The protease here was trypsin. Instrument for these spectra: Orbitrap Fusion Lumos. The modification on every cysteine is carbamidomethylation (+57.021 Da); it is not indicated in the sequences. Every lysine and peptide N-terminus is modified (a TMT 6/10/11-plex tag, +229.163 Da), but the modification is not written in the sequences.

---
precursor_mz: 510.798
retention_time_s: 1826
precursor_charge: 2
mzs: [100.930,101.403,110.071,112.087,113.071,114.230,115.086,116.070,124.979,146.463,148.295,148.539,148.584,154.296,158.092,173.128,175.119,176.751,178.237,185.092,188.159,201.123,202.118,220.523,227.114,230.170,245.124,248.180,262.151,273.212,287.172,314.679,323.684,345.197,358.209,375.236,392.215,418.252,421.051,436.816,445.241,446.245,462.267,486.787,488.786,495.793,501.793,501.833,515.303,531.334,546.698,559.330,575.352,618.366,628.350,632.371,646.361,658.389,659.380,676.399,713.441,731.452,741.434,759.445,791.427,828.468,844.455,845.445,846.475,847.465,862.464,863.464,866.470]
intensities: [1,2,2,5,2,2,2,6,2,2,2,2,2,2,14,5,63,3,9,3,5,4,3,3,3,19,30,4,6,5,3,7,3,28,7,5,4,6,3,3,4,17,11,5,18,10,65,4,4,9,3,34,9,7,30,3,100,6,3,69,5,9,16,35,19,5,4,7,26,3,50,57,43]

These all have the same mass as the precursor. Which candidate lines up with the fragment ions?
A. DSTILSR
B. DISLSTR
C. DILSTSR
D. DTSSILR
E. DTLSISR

Choose E, DTLSISR.

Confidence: 99%
Peak identities:
175.12,y1+
262.15,y2+
375.24,y3+
462.27,y4+
575.35,y5+
676.40,y6+
345.20,b1+
446.25,b2+
559.33,b3+
646.36,b4+
759.45,b5+
846.48,b6+
158.09,y1-NH3+
245.12,y2-NH3+
358.21,y3-NH3+
445.24,y4-NH3+
658.39,y6-H2O+
628.35,b4-H2O+
741.43,b5-H2O+
828.47,b6-H2O+
418.25,a2+
531.33,a3+
618.37,a4+
731.45,a5+
501.79,p-H2O++
173.13,LS-CO internal
201.12,LS internal
112.09,imm R-NH3
230.17,intact tag